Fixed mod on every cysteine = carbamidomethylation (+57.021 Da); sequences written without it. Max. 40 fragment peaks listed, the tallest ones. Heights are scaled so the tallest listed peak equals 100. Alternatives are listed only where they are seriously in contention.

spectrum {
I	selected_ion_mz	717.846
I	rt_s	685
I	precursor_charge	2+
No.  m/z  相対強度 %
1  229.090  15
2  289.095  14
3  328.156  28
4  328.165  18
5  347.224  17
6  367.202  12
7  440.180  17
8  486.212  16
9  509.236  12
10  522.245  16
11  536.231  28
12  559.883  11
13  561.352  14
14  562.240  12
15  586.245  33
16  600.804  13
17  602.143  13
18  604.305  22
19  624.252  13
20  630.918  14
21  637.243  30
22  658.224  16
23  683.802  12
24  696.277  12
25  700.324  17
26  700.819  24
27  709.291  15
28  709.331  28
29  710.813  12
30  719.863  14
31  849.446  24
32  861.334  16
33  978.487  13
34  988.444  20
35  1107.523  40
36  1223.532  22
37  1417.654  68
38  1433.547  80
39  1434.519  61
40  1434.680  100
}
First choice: NNVEECQITISK [99%]
Formula: C58H99N17O23S; Bonds covered: 6 of 11; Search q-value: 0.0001; Protein's organism: Saccharomyces cerevisiae; Observed mass: 1433.677 Da; Stretches of unproven order: C6-Q7, I8-T9, I10-K12
Peak labels:
ion	m/z
b(2)	229.090
b(3)	328.165
y(3)	347.224
b(4)-NH3	440.180
y(5)	561.352
b(5)	586.245
p-NH3(2+)	709.331
y(7)	849.446
y(8)	978.487
y(9)	1107.523
p	1434.680

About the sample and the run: Sample species: Saccharomyces cerevisiae. Sample conditions: strain: BY4741; material: isolated vacuoles; genotype: vps35 deletion; time: stationary phase. The digestion used trypsin. Tandem mass spectra were obtained on timsTOF Pro.